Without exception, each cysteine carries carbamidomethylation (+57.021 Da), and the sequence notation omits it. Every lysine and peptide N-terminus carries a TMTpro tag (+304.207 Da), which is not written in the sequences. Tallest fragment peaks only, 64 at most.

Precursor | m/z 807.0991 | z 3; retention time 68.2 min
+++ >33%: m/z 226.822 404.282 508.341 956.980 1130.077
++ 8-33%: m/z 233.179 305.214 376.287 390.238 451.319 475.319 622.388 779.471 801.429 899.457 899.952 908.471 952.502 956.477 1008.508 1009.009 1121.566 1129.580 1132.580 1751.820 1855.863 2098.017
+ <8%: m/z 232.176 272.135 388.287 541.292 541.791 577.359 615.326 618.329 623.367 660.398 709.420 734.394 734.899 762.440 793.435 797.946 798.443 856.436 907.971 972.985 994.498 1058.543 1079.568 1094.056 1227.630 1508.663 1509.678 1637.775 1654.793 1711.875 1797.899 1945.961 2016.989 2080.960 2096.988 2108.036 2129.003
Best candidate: VAFSGGEFQLNADRDGK
Probability correct: 99%
Modifications: only the fixed ones | Precursor error: -1.4 ppm | Explained intensity: 46% | Backbone bonds with an ion: 11 of 16 | Measured neutral mass: 2418.275 Da | Residues whose order the peaks leave open: G5-E7, F8-Q9, N11-D13
Assigned peaks: 305.214 whole tag | 376.287 a1 | 390.238 y4++ | 404.282 b1 | 451.319 y1 | 475.319 b2 | 508.341 y2 | 622.388 b3 | 623.367 y3 | 709.420 b4 | 734.394 y10++ | 734.899 y10++ isotope | 762.440 y4-NH3 | 779.471 y4 | 801.429 prec-NH3+++ | 899.457 y14++ | 899.952 y14++ isotope | 952.502 b7 | 956.477 b15++ | 956.980 b15++ isotope | 972.985 y15++ | 1008.508 y16++ | 1009.009 y16++ isotope | 1079.568 y7 | 1227.630 b9 | 1797.899 y14

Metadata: The protease here was trypsin. MS used: Orbitrap Fusion Lumos.